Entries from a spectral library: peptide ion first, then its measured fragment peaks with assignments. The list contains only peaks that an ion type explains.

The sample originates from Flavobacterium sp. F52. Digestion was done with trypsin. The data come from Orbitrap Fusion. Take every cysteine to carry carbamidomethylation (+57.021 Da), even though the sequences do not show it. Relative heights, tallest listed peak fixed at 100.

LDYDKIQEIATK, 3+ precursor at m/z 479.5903
319.1988 | 13 y3
394.1233 | 7 internal DYD
432.2803 | 10 y4
465.7816 | 10 y8(2+)
507.2015 | 5 b4
523.2942 | 27 y9(2+)
561.3240 | 16 y5
595.8214 | 6 y10-H2O(2+)
596.3160 | 11 y10-NH3(2+)
604.8279 | 60 y10(2+)
635.3063 | 5 b5
653.3304 | 13 y11-H2O(2+)
662.3403 | 100 y11(2+)
671.3773 | 6 y6-H2O
672.3547 | 6 y6-NH3
689.3811 | 36 y6
802.4642 | 43 y7
930.5551 | 7 y8
How sure: 99%

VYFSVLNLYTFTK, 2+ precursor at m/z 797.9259
235.1088 | 8 internal FS
235.1455 | 14 a2
263.1389 | 46 b2
398.1685 | 9 internal YFS
410.2084 | 14 b3
479.2283 | 34 b4-H2O
496.2734 | 29 y4
497.2446 | 18 b4
568.3100 | 12 a5
578.2970 | 22 b5-H2O
596.3040 | 14 b5
658.3511 | 12 y11-NH3(2+)
659.3376 | 36 y5
666.8640 | 10 y11(2+)
772.4200 | 24 y6
788.9209 | 9 prec-H2O(2+)
886.4650 | 58 y7
999.5481 | 100 y8
1098.6155 | 13 y9
1185.6476 | 37 y10
1332.7197 | 17 y11
How sure: 99%

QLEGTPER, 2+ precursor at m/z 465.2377
384.1857 | 11 y3-NH3
401.2130 | 38 y3
456.2311 | 57 prec-H2O(2+)
502.2578 | 7 y4
541.2718 | 10 y5-H2O
559.2794 | 77 y5
670.3088 | 14 y6-H2O
688.3228 | 100 y6
801.4041 | 10 y7
How sure: 99%